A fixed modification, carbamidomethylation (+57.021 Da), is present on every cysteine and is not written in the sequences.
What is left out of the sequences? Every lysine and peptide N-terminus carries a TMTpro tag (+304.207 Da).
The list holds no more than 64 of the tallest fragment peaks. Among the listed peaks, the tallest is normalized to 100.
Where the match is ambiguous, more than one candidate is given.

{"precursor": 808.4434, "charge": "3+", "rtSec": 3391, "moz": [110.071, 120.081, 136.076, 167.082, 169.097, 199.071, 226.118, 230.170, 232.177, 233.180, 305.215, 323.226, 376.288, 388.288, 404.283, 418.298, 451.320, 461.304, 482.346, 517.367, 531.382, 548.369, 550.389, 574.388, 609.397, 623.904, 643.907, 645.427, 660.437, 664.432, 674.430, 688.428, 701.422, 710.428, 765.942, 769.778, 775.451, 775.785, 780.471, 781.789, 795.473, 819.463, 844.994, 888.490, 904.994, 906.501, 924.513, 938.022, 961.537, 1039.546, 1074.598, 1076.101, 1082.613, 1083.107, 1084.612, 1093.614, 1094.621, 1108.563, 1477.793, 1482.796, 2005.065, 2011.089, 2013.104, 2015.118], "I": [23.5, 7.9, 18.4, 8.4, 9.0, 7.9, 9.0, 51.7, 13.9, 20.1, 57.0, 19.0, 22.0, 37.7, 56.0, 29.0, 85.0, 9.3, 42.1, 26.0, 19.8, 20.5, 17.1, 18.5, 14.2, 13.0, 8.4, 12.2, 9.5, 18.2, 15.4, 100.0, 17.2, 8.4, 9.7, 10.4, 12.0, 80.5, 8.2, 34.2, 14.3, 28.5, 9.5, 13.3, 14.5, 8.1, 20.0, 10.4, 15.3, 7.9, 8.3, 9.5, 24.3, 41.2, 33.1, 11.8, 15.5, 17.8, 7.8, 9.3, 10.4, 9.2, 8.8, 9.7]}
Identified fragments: cleaved tag (305.215), a1 (376.288), b1 (404.283), y1 (451.320), b2 (517.367), y2 (550.389), b3 (574.388), b6(2+) (609.397), b7-H3PO4(2+) (643.907), a4 (660.437), y3 (664.432), b4 (688.428), b8-H3PO4(2+) (701.422), b9-H3PO4(2+) (765.942), parent-H3PO4(3+) (775.785), y4 (795.473), y9-H3PO4(2+) (819.463), b11-H3PO4(2+) (888.490), y11-H3PO4(2+) (904.994), y5-H2O (906.501), y5 (924.513), b12-H3PO4(2+) (938.022), y12-H3PO4(2+) (961.537), y6 (1039.546), y7-H3PO4 (1108.563), b8-NH3 (1482.796)
Leading candidate: VLGNPKS[+79.9663]DEMNVK [very high]
Modifications: phosphorylation on S7; Molecular formula: C84[13C]21H179N20[15N]6O33PS; Matched intensity: 51%; Cleavages seen: 11 of 12; Protein: Myosin light polypeptide 6 (MYL6, P60660); Position in protein: 51-63; Taxon: Homo sapiens

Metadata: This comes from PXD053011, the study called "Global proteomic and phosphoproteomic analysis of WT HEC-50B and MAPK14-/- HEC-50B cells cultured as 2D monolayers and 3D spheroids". Material from Homo sapiens was analysed. CSK lysis, reduction/alkylation, LysC/trypsin digestion, TMTpro 16plex labelling, pooling, high pH reversed-phase fractionation, Fe-NTA phosphopeptide enrichment; nanoLC on Aurora C18, 100 min gradient, Orbitrap Exploris 480 turboTMTpro, HCD. Experimental condition: strain: HEC-50B; material: cells; time: 12 days culture; extract: phosphopeptides (Fe-NTA enrichment); mixed conditions: wild type and MAPK14 knockout, 2D monolayer and 3D spheroid; fraction: 1. The digesting enzyme was trypsin. Spectra were acquired by HCD fragmentation; the instrument was Orbitrap Exploris 480.